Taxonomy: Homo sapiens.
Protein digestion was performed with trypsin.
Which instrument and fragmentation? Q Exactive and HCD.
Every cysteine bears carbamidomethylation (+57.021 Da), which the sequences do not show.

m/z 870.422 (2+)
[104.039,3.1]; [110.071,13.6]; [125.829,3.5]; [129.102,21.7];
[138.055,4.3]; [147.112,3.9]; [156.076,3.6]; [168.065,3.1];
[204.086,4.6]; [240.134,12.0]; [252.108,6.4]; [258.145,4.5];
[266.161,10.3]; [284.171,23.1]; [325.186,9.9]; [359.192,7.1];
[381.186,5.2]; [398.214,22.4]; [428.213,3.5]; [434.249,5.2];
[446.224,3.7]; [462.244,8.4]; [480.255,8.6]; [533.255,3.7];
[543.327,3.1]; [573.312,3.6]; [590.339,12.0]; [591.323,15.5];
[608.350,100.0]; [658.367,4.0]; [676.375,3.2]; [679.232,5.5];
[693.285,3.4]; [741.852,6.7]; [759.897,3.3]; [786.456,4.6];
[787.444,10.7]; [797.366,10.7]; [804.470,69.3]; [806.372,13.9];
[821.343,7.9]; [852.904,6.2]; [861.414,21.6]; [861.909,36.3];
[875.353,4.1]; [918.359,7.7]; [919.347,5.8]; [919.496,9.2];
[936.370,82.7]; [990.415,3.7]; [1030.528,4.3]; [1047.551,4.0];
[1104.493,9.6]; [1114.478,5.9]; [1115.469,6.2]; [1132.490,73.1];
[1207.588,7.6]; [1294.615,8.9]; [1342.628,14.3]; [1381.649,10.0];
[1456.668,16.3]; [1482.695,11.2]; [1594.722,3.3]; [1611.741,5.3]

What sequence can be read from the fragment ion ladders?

Precursor at m/z 870.422 and 2+, hence neutral mass 1738.829 Da.

y ladder as read from the C-terminus, with water plus a proton (19.018) as the base:
y1 147.112: +128.094 = K
y2 284.171: +137.059 = H
y3 398.214: +114.043 = N
y5 608.350: +210.136 = a mass that would fit L/I + P
y7 804.470: +196.120 = a mass that would fit P + V
y8 919.496: +115.026 = D
y9 1047.551: +128.055 = Q
y10 1207.588: +160.037 = C(+57.02)
y11 1294.615: +87.027 = S
y12 1381.649: +87.034 = S
y13 1482.695: +101.046 = T
y14 1611.741: +129.046 = E
Interval from the last y ion to the full peptide (MH+): 128.10 = K

With a proton (1.007) as the starting point, the b ladder from the N-terminus reads:
b2 258.145: +257.138 = a mass that would fit E + K, or R + T
b3 359.192: +101.047 = T
b4 446.224: +87.032 = S
b5 533.255: +87.031 = S
b6 693.285: +160.030 = C(+57.02)
b7 821.343: +128.058 = Q
b8 936.370: +115.027 = D
b10 1132.490: +196.120 = a mass that would fit P + V
b12 1342.628: +210.138 = a mass that would fit L/I + P
b13 1456.668: +114.040 = N
From the last b ion to the whole peptide (MH+, less water): 265.16 = a mass that would fit H + K

Sequence with mass gaps: KETSSCQD<gap 196.120><gap 210.138>NHK.

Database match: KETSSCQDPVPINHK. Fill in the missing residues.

196.120: PV, 196.121 by calculation
210.138: PI, 210.137 by calculation
Calculated mass 1738.831 Da; observed 1738.829 Da.

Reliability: 0.99
Matched peaks:
110.071	Imm-H
129.102	y1-H2O
147.112	y1
240.134	b2-H2O
252.108	internal NH
258.145	b2
266.161	y2-H2O
284.171	y2
325.186	internal PIN
359.192	b3
381.186	y3-NH3
398.214	y3
428.213	b4-H2O
446.224	b4
462.244	internal PINH
533.255	b5
591.323	y5-NH3
608.350	y5
658.367	internal PVPINH
693.285	b6
741.852	y13++
787.444	y7-NH3
797.366	b14++
804.470	y7
806.372	y14++
821.343	b7
861.414	parent-H2O++
861.909	parent-NH3++
918.359	b8-H2O
919.347	b8-NH3
919.496	y8
936.370	b8
1030.528	y9-NH3
1047.551	y9
1104.493	a10
1114.478	b10-H2O
1115.469	b10-NH3
1132.490	b10
1207.588	y10
1294.615	y11
1342.628	b12
1381.649	y12
1456.668	b13
1482.695	y13
1594.722	y14-NH3
1611.741	y14